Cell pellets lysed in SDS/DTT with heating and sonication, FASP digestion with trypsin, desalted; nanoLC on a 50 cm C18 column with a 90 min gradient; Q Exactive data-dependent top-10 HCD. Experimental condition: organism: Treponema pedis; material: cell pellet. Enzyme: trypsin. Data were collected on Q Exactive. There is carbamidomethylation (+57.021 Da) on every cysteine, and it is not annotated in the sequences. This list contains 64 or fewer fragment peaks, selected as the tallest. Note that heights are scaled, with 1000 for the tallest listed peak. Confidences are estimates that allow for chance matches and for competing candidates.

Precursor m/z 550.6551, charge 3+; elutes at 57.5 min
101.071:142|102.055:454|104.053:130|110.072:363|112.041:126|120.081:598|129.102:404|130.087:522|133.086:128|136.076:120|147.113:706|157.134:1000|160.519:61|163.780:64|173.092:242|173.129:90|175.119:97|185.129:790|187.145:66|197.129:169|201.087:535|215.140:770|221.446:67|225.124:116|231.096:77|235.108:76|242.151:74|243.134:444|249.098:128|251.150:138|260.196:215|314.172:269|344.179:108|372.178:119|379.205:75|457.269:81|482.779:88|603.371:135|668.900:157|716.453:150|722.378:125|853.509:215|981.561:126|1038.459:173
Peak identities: 101.071 [imm. Q], 102.055 [imm. E], 110.072 [imm. H], 129.102 [y1-H2O], 130.087 [y1-NH3], 147.113 [y1], 157.134 [a2], 173.092 [AE-CO internal], 185.129 [b2], 187.145 [y3++], 197.129 [IT-H2O internal], 201.087 [AE internal], 215.140 [IT internal], 225.124 [EL-H2O internal], 231.096 [TE internal], 242.151 [IQ internal], 243.134 [EL internal], 251.150 [HI internal], 260.196 [y2], 314.172 [b3], 344.179 [ITE internal], 372.178 [ELE internal], 457.269 [ITEL internal], 482.779 [y8-NH3++], 603.371 [y5], 668.900 [y11++], 716.453 [y6], 853.509 [y7], 981.561 [y8]
Ranked matches:
1) IAELEIQHITELIK (99%)
PTMs: none; Chemical formula: C75H128N18O23; Theoretical neutral mass: 1648.9400 Da; Precursor error: +2.1 ppm; Explained intensity: 81%; Backbone bonds with an ion: 9 of 13; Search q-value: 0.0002; Source protein: Binding-protein-dependent transport system innermembrane protein (TPE_2453, S5ZQI5); Location: 113-126